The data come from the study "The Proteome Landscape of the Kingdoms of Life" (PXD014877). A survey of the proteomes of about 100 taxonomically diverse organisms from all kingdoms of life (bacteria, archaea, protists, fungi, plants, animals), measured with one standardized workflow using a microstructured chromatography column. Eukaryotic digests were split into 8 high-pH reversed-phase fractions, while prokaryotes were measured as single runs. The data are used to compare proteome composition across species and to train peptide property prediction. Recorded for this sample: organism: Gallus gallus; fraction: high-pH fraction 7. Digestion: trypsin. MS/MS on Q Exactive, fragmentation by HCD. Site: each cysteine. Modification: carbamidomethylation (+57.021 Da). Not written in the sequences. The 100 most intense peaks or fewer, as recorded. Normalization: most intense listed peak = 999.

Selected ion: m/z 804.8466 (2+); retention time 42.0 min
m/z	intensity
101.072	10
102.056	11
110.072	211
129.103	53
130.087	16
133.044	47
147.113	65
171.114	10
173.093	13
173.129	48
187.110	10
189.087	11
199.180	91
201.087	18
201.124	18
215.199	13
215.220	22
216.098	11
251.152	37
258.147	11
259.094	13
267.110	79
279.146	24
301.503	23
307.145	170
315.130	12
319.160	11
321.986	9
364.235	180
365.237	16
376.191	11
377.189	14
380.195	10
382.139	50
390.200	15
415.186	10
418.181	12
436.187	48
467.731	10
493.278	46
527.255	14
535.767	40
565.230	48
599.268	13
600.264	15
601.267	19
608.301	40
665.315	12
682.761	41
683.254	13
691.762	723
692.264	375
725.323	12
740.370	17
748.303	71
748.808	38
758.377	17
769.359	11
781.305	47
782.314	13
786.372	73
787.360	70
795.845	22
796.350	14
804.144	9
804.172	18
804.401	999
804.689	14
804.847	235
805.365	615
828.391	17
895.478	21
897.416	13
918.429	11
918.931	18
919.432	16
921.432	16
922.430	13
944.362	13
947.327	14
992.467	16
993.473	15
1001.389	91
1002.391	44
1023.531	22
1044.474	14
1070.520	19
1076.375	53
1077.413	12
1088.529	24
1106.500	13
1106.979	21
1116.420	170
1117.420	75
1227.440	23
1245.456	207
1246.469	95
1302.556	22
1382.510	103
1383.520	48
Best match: IIHEDGYSEEECK
Assignment confidence: very strong, 99%
Close rivals: n/a
Modifications: only the fixed ones | Precursor mass error: +0.8 ppm | Explained intensity: 59% | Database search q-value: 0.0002 | Neutral mass: 1607.679 Da
Annotation: 102.056 imm E, 110.072 imm H, 129.103 y1-H2O, 130.087 y1-NH3, 133.044 imm C(cam), 147.113 y1, 199.180 a2, 251.152 internal IH, 259.094 internal EE, 267.110 internal HE, 307.145 y2, 364.235 b3, 365.237 b3 isotope, 380.195 internal IHE, 382.139 internal HED, 418.181 y3-H2O, 436.187 y3, 493.278 b4, 565.230 y4, 608.301 b5, 682.761 y11-H2O++, 683.254 y11-NH3++, 691.762 y11++, 692.264 y11++ isotope, 748.303 y12++, 748.808 y12++ isotope, 781.305 y6, 782.314 y6 isotope, 795.845 parent-H2O++, 796.350 parent-H2O++ isotope, 804.847 parent++, 828.391 b7, 897.416 b8-H2O, 944.362 y7, 1001.389 y8, 1002.391 y8 isotope, 1044.474 b9, 1116.420 y9, 1117.420 y9 isotope, 1227.440 y10-H2O, 1245.456 y10, 1246.469 y10 isotope, 1302.556 b11, 1382.510 y11, 1383.520 y11 isotope